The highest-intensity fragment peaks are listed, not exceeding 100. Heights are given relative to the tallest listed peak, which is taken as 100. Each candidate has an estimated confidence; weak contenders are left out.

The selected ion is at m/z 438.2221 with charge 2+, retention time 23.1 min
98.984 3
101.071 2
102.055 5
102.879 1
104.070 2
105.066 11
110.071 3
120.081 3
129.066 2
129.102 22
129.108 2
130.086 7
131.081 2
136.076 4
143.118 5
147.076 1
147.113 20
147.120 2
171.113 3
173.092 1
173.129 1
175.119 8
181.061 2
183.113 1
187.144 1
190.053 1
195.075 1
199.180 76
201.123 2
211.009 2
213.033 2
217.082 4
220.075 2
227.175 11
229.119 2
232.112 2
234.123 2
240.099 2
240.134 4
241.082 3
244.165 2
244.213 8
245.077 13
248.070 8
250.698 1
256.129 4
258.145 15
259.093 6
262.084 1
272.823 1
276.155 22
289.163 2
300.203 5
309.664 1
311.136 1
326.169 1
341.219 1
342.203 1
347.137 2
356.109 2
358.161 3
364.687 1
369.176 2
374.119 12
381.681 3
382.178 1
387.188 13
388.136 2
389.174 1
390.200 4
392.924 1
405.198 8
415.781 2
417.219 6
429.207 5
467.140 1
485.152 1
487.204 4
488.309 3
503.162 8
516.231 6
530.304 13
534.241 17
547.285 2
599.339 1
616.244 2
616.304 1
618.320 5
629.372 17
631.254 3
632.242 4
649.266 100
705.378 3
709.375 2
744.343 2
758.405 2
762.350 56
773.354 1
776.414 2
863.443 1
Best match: IIDEEEK
Probability: 0.98
Mods: none
Calculated mass: 874.4284 Da
Cleavages seen: 6 of 6
Precursor neutral mass: 874.430 Da
Peak annotations:
  147.113 y1
  276.155 y2
  405.198 y3
  534.241 y4
  649.266 y5
  762.350 y6
  381.681 y6(2+)
  227.175 b2
  342.203 b3
  129.102 y1-H2O
  130.086 y1-NH3
  258.145 y2-H2O
  387.188 y3-H2O
  516.231 y4-H2O
  631.254 y5-H2O
  632.242 y5-NH3
  744.343 y6-H2O
  199.180 a2
  201.123 int(ID-CO)
  217.082 int(DE-CO)
  229.119 int(ID)
  241.082 int(EE-H2O)
  245.077 int(DE)
  259.093 int(EE)
  356.109 int(DEE-H2O)
  358.161 int(IDE)
  374.119 int(DEE)
  388.136 int(EEE)
  487.204 int(IDEE)
  503.162 int(DEEE)
  102.055 imm(E)
Looks chimeric with: SC(cam)VIQNR, charge 2, m/z 438.72; its peaks: y1 175.119, b2 248.070, y2 289.163, b3 347.137, y3 417.219, y4 530.304, y5 629.372

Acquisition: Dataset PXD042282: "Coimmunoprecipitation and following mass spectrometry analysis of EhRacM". Species sampled: Entamoeba histolytica HM-1:IMSS. Recorded for this sample: strain: HM-1:IMSS; material: trophozoites; genotype: HA-EhRacM overexpression; treatment: DSP crosslinking; medium: BIS medium; extract: anti-HA co-immunoprecipitation eluate. Protease used: trypsin. The instrument used was Orbitrap Fusion Lumos.